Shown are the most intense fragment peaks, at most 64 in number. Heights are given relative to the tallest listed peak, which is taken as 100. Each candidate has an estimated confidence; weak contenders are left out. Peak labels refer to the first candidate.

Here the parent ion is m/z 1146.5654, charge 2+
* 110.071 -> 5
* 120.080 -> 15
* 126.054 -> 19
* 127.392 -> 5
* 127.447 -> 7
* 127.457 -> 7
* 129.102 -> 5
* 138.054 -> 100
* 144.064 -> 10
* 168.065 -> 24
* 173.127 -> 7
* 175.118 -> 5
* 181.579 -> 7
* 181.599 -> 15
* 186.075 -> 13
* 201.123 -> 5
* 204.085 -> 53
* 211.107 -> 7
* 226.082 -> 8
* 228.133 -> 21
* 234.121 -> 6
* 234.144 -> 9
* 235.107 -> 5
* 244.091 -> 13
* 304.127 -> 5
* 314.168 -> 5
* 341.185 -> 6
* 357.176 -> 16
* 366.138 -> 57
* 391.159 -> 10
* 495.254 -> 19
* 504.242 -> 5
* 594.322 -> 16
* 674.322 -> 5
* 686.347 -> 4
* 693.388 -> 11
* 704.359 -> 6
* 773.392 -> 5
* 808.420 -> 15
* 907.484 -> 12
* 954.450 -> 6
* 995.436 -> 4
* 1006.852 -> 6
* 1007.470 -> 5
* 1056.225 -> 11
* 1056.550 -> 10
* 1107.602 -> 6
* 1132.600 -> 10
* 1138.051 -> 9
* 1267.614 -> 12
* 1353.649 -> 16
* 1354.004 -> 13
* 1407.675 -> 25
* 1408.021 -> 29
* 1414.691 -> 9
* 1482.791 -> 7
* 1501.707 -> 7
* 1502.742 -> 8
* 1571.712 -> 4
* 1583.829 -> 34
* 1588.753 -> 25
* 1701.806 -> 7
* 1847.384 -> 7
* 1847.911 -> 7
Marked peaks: immonium F at 120.080; y(1)-H2O at 129.102; b(2)-NH3 at 211.107; b(2) at 228.133; y(2) at 234.144; internal-VVD at 314.168; b(3) at 357.176; internal-NEF at 391.159; y(4) at 495.254; b(4) at 504.242; y(5) at 594.322; b(6)-H2O at 686.347; y(6) at 693.388; b(6) at 704.359; y(7) at 808.420; y(8) at 907.484; b(9)-H2O at 1007.470; y(10) at 1107.602; precursor-NH3^2 at 1138.051; y(11) at 1267.614; y(12) at 1414.691; y(13) at 1501.707; y(14)-NH3 at 1571.712; y(14) at 1588.753
Best hit: INEFSISSFC[Carbamidomethyl]TVVDVVNFSK
Estimated confidence: very high
Formula: C103H158N24O33S
Calculated mass: 2291.1144 Da
Intensity explained: 30%
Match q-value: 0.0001
Protein: Fibromodulin (FMOD, Q06828)
Protein positions: 325-344
Organism: Homo sapiens
Neutral mass: 2291.116 Da

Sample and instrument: Sampled organism(s): Homo sapiens. Conditions of this sample: material: sural nerve tissue, fresh frozen; extract: RIPA buffer then 8 M urea, Bullet Blender; dose: 600 µg tissue. Protease: trypsin. Peptides were fragmented with HCD and the spectra were recorded on Orbitrap Eclipse.